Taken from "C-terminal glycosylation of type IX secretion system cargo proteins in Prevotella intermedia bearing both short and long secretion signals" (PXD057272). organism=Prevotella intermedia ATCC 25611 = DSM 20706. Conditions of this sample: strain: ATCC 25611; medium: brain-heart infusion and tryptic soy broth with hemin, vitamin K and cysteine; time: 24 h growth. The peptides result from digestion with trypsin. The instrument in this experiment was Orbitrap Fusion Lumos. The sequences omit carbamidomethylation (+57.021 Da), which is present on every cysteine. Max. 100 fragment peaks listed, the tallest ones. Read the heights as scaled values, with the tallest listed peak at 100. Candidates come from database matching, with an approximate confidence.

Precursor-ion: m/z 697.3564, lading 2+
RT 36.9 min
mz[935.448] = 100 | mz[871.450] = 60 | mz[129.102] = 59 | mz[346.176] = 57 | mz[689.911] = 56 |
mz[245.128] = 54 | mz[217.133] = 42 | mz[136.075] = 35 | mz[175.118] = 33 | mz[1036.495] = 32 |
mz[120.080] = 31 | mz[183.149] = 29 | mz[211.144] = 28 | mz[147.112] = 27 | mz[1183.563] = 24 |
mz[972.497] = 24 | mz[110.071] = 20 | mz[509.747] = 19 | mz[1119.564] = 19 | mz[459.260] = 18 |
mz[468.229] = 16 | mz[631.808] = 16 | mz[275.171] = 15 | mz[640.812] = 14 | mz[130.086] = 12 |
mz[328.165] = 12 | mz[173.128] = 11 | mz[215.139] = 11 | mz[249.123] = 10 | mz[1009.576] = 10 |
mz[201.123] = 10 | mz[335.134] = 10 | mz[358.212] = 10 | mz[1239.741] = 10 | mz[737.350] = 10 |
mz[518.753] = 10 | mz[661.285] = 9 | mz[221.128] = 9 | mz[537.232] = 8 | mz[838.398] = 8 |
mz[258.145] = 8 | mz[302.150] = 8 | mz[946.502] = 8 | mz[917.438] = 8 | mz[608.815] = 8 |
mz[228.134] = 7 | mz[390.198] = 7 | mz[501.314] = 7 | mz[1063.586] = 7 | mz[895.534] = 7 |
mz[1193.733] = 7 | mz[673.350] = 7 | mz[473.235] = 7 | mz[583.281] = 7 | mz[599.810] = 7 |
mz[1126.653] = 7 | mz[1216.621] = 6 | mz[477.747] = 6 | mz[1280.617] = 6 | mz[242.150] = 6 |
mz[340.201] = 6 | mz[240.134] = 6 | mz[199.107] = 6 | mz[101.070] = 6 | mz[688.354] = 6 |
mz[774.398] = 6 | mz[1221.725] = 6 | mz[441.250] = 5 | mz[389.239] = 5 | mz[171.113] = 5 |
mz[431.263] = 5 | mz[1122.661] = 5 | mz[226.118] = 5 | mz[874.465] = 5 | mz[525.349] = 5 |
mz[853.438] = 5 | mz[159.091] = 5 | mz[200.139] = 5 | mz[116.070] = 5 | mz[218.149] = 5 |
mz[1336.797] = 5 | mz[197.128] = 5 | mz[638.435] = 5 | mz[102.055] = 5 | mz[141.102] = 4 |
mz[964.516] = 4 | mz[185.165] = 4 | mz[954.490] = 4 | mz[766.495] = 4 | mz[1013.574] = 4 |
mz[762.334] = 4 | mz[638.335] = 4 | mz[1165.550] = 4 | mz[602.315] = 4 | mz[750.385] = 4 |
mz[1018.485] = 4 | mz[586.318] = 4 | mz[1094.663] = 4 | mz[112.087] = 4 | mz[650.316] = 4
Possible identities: {"IPFTPTSIM[Oxidation]DGAK": "confident"}
Mods: oxidation on M9
Theoretical neutral mass: 1392.6959 Da
Error: +1.7 ppm
Explained intensity: 60%
Bond coverage: 12 of 12
Measured neutral mass: 1392.698 Da
Order taken from the database: none
Fragment ions: 120.08: imm F; 129.10: y(1)-H2O; 130.09: y(1)-NH3; 147.11: y(1); 183.15: a(2); 200.14: y(2)-H2O; 201.12: y(2)-NH3; 211.14: b(2); 218.15: y(2); 258.15: y(3)-NH3; 275.17: y(3); 328.17: internal PFT-H2O; 340.20: b(3)-H2O; 346.18: internal PFT; 358.21: b(3); 390.20: y(4); 431.26: a(4); 441.25: b(4)-H2O; 459.26: b(4); 468.23: y(9)++; 473.24: y(5)-CH4SO; 509.75: y(10)-H2O++; 518.75: y(10)++; 537.23: y(5); 583.28: y(11)-H2O++; 586.32: y(6)-CH4SO; 608.82: y(12)-CH4SO++; 631.81: y(12)-H2O++; 640.81: y(12)++; 650.32: y(6); 661.29: internal PTSIM[Oxidation]D; 673.35: y(7)-CH4SO; 688.35: precursor-H2O++; 737.35: y(7); 774.40: y(8)-CH4SO; 838.40: y(8); 871.45: y(9)-CH4SO; 917.44: y(9)-H2O; 935.45: y(9); 972.50: y(10)-CH4SO; 1018.49: y(10)-H2O; 1036.50: y(10); 1119.56: y(11)-CH4SO; 1165.55: y(11)-H2O; 1183.56: y(11); 1216.62: y(12)-CH4SO; 1280.62: y(12)